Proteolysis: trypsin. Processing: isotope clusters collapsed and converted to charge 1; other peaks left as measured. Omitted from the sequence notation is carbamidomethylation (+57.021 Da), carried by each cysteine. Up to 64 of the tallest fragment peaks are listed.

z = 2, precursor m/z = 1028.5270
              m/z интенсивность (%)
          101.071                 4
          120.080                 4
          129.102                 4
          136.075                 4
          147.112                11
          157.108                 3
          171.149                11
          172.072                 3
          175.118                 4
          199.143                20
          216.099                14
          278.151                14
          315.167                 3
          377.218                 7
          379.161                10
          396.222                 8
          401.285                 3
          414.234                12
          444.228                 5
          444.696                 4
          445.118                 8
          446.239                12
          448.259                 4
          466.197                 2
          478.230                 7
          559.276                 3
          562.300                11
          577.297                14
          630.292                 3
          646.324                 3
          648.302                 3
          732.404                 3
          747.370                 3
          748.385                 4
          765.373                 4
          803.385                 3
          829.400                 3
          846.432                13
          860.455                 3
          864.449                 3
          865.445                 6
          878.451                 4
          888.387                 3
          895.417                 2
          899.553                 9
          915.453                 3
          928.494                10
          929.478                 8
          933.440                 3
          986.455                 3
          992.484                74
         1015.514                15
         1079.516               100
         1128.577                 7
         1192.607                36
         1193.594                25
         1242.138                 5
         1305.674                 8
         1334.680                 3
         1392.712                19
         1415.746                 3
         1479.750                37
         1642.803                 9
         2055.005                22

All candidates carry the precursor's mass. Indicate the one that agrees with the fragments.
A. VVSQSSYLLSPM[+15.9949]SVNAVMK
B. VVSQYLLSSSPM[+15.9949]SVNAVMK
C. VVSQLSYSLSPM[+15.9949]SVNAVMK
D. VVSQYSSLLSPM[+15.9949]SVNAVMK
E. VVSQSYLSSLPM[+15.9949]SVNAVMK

Answer: D

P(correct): 0.99
Peak assignments: y1 at 147.112, y2 at 278.151, y3 at 377.218, y4 at 448.259, y5 at 562.300, y9 at 992.484, y10 at 1079.516, y11 at 1192.607, y12 at 1305.674, y13 at 1392.712, y14 at 1479.750, y15 at 1642.803, b2 at 199.143, b4 at 414.234, b5 at 577.297, b8 at 864.449, y1-H2O at 129.102, y9-CH4SO at 928.494, y10-CH4SO at 1015.514, y14-CH4SO at 1415.746, b4-H2O at 396.222, b6-H2O at 646.324, b8-H2O at 846.432, a2 at 171.149, internal-SQ at 216.099, internal-VSQ at 315.167, internal-SQY at 379.161, internal-VSQY at 478.230, imm. Q at 101.071, imm. Y at 136.075